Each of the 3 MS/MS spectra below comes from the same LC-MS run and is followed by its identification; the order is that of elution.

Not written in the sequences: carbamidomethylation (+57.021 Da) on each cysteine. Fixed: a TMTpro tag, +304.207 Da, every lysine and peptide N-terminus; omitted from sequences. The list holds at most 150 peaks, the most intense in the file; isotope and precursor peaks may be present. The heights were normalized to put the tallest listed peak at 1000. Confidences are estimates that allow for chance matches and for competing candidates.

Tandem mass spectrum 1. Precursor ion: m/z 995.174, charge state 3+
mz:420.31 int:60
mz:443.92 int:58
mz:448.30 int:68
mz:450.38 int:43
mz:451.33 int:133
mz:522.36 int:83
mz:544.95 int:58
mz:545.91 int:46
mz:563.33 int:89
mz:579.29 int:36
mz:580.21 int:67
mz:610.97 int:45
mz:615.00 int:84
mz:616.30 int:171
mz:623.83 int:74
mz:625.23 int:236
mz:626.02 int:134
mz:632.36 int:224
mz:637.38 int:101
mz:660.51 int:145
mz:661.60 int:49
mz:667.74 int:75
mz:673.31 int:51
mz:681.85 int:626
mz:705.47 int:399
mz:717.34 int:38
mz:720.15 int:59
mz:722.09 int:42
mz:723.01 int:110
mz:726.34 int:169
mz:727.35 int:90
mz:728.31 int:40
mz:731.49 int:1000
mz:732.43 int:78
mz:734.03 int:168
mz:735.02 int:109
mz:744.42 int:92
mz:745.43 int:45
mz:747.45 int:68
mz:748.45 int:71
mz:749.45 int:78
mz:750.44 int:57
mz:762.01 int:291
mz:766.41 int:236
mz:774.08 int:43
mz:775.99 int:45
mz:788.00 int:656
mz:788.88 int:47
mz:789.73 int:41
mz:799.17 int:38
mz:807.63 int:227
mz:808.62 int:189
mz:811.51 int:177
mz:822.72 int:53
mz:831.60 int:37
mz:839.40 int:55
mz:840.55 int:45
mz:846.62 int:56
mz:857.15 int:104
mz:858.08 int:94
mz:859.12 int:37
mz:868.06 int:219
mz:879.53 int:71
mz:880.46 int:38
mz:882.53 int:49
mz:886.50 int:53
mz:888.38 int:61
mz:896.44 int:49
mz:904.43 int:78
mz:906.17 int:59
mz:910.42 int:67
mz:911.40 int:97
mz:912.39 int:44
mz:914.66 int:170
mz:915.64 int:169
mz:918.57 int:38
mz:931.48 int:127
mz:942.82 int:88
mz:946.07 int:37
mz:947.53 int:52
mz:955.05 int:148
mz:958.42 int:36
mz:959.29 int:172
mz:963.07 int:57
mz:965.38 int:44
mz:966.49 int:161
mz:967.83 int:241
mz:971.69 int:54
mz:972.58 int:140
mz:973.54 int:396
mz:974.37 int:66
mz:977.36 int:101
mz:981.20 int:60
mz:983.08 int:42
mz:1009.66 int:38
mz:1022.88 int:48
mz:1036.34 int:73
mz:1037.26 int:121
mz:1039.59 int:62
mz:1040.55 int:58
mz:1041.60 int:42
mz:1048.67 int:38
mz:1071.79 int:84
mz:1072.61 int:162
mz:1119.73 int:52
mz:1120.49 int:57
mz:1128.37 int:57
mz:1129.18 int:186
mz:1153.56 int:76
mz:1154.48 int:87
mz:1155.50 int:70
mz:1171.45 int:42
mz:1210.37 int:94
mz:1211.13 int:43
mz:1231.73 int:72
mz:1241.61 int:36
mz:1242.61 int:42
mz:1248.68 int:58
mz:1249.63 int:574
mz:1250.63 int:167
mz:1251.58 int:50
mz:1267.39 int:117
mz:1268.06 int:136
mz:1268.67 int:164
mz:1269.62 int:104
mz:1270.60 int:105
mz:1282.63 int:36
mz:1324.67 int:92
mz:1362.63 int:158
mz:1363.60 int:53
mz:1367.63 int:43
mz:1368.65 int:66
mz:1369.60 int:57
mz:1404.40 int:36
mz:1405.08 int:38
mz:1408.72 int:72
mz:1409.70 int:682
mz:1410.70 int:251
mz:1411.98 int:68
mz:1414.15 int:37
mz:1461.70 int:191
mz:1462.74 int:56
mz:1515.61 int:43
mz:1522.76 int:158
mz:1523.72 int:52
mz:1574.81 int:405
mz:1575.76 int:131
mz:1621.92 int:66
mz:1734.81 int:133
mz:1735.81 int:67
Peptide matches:
  DPVQCSR(+0.98)DVVICPDASLEDAK | 0.90
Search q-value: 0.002
Explained peaks:
- 420.31: b1
- 451.33: y1
- 522.36: y2
- 616.30: b3
- 632.36: b8^2
- 637.38: y3
- 681.85: b9^2
- 705.47: y10^2
- 726.34: b4-H2O
- 731.49: b10^2
- 744.42: b4
- 745.43: b4 iso1
- 762.01: y11^2
- 766.41: y4
- 788.00: b11^2
- 811.51: y12^2
- 868.06: b12^2
- 879.53: y5
- 880.46: y5 iso1
- 904.43: b5
- 918.57: y14^2
- 966.49: y6
- 973.54: b6-H2O or b14^2
- 1249.63: y9
- 1250.63: y9 iso1
- 1267.39: b20^2
- 1282.63: y20^2
- 1362.63: b9
- 1363.60: b9 iso1
- 1409.70: y10
- 1410.70: y10 iso1
- 1461.70: b10
- 1462.74: b10 iso1
- 1522.76: y11
- 1523.72: y11 iso1
- 1574.81: b11
- 1575.76: b11 iso1
- 1621.92: y12
- 1734.81: b12
- 1735.81: b12 iso1

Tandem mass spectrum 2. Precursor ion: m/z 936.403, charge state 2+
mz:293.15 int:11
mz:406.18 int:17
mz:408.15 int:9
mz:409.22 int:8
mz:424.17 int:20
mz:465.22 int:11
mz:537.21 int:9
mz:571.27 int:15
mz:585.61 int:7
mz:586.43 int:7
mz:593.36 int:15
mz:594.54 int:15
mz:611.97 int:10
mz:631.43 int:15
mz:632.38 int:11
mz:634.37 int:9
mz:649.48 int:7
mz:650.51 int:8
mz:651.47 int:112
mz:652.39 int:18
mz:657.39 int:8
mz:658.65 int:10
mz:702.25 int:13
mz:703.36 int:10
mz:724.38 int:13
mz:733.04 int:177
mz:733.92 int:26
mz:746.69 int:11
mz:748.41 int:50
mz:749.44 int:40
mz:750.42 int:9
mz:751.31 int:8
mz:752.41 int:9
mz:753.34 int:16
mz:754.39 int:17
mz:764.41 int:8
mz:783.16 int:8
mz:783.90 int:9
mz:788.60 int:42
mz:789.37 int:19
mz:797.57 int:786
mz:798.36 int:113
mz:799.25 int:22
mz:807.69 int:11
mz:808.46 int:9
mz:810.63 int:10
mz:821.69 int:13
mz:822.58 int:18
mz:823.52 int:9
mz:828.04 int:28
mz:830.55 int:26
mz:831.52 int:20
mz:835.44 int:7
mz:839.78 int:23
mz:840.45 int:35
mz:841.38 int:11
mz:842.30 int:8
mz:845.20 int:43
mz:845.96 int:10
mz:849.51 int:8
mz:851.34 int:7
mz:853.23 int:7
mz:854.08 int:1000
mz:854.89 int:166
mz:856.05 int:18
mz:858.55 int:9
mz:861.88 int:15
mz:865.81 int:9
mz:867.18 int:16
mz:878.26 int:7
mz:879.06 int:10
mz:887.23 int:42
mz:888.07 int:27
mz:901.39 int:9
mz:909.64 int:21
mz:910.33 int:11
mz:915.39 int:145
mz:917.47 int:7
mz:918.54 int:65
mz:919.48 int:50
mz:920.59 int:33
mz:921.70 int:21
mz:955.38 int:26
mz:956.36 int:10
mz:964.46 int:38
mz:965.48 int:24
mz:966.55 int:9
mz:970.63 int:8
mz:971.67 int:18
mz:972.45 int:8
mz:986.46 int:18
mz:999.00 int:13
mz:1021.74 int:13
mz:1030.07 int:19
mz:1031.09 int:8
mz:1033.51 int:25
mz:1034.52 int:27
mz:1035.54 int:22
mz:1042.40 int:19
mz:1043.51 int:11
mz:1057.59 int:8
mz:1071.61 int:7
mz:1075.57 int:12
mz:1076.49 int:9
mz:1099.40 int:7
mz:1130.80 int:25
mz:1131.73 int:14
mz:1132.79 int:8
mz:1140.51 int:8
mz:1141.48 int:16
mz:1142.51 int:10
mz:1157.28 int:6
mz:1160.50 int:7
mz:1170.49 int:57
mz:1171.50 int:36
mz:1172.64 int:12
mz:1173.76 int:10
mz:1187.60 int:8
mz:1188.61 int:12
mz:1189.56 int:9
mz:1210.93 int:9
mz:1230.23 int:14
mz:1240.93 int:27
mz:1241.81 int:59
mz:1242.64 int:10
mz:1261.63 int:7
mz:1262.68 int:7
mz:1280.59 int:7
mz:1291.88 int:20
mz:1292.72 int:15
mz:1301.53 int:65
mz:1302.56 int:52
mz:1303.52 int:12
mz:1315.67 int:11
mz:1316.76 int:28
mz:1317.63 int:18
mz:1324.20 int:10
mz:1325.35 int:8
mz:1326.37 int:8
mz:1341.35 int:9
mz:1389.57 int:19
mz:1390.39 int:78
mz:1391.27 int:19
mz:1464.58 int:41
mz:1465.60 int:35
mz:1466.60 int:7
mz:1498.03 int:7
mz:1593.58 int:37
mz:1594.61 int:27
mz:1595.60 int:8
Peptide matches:
  CQCSDSQMYEIF | 0.90
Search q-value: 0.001
Explained peaks:
- 840.45: b4
- 841.38: b4 iso1
- 955.38: b5
- 956.36: b5 iso1
- 1170.49: b7
- 1171.50: b7 iso1
- 1301.53: b8
- 1302.56: b8 iso1
- 1464.58: b9
- 1465.60: b9 iso1
- 1593.58: b10
- 1594.61: b10 iso1

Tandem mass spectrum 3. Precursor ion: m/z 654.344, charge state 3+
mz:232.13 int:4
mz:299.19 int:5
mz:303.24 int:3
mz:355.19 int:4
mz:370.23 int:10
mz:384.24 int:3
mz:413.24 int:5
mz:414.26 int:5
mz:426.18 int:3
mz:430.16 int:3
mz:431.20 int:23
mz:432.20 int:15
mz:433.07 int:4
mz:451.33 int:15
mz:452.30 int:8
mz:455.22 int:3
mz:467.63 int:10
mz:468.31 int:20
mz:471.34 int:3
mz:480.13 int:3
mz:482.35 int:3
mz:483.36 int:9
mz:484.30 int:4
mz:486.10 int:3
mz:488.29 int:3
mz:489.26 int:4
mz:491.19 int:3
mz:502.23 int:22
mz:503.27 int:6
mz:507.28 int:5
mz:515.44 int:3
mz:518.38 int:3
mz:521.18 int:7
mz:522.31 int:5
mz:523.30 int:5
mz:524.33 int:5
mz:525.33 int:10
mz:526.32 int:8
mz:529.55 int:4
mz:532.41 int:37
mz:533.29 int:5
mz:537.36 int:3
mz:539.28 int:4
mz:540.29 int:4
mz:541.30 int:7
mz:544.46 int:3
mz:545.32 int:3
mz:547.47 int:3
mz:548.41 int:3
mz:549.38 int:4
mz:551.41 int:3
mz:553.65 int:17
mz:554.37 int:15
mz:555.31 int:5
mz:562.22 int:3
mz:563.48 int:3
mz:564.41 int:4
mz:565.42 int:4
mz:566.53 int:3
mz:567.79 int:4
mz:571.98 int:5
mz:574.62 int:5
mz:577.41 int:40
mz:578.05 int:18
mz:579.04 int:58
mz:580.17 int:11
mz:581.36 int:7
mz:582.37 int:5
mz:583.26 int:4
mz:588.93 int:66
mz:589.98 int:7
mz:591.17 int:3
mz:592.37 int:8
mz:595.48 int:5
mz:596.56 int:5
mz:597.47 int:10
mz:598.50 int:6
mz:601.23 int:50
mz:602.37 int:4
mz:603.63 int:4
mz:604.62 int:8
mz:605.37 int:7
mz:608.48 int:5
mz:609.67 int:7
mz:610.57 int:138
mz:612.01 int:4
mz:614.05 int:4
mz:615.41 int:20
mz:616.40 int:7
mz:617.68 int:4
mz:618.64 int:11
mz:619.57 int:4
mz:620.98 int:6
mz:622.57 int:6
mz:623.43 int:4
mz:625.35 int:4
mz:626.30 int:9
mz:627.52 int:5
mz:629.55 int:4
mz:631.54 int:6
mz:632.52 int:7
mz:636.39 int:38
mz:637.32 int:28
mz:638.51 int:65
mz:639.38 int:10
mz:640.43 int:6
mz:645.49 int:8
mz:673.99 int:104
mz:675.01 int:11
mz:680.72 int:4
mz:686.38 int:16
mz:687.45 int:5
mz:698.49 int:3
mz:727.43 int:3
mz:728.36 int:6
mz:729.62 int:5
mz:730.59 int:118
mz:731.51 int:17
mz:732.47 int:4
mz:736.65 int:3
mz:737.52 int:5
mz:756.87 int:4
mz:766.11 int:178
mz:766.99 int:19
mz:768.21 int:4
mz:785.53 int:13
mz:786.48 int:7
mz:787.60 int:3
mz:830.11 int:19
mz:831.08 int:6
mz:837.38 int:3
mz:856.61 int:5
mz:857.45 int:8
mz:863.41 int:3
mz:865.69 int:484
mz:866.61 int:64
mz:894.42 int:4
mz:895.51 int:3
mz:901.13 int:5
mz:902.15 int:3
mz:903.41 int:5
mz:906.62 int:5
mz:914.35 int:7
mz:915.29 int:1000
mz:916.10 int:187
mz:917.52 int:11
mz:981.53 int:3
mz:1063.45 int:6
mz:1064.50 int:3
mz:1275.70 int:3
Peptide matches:
  NEEDAAELVALAQAVN | 0.90
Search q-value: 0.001
Explained peaks:
- 431.20: y4
- 502.23: y5
- 503.27: y5 iso1
- 532.41: b7^2
- 588.93: b8^2
- 615.41: y6
- 616.40: y6 iso1
- 638.51: b9^2
- 673.99: b10^2
- 730.59: b11^2
- 766.11: b12^2
- 865.69: b14^2
- 915.29: b15^2

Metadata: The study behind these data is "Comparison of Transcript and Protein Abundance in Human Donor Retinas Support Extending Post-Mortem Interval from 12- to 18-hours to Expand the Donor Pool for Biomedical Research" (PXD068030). Organism of origin: Homo sapiens. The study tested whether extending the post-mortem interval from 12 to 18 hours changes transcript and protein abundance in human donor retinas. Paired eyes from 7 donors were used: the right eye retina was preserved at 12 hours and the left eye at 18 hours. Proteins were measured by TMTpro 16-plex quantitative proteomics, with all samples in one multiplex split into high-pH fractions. Recorded for this sample: material: retina (macular punch inferior to fovea); mixed in multiplex: post-mortem interval 12 h and 18 h, 7 donors; fraction: high pH fraction 20% acetonitrile. Proteins were subjected to digestion with trypsin. Instrument and fragmentation method: Orbitrap Eclipse, CID. Fragments were measured at unit resolution, so match them within 0.5 m/z.